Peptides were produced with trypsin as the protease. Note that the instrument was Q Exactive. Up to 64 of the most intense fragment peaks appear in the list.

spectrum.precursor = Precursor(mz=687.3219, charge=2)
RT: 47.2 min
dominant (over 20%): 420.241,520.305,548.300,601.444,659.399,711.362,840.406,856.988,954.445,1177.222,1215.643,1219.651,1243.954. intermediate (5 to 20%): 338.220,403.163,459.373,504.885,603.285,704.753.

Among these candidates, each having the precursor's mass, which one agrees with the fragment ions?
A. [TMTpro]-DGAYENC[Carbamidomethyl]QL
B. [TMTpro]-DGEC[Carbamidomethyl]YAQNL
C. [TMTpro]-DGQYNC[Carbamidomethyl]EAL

[TMTpro]-DGAYENC[Carbamidomethyl]QL (A).

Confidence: very high
Fragment assignments: b3 (548.300) | b4 (711.362) | b5 (840.406) | b6 (954.445) | a3 (520.305) | b1 (420.241) | y3-NH3 (403.163)